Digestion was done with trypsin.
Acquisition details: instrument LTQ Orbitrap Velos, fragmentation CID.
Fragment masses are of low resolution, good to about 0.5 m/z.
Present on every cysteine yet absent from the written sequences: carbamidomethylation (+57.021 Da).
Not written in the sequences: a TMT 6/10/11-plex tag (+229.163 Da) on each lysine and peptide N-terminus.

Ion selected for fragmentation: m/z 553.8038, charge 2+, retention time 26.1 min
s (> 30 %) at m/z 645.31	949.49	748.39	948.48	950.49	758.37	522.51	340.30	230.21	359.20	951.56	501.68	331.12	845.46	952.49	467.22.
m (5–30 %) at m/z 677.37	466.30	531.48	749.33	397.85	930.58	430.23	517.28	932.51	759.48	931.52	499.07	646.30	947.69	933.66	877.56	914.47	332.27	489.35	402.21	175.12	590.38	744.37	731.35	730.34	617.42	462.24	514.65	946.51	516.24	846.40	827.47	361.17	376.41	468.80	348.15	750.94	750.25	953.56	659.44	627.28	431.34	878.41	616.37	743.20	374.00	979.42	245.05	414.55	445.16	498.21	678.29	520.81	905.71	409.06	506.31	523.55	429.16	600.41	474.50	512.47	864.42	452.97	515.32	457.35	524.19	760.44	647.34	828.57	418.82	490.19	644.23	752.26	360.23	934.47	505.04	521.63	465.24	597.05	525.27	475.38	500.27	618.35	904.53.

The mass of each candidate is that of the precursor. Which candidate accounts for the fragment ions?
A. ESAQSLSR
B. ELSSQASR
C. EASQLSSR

Option: C; peptide: EASQLSSR. Matched b and y fragment ions: 10 for A, 6 for B and 12 for C.

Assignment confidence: 0.99
Labelled peaks: y1 (175.12); a1 (331.12); b1 (359.20); b1 13C (360.23); a2 (402.21); b2 (430.23); y4 (462.24); a3 (489.35); b3 (517.28); y5 (590.38); b4-18 (627.28); b4 (645.31); b4 13C (646.30); y6 (677.37); y6 13C (678.29); y7-17 (731.35); y7 (748.39); y7 13C (749.33); b5 (758.37); b5 13C (759.48); b6-18 (827.47); b6-18 13C (828.57); b6 (845.46); b6 13C (846.40); a7 (904.53); b7-18 (914.47); b7 (932.51)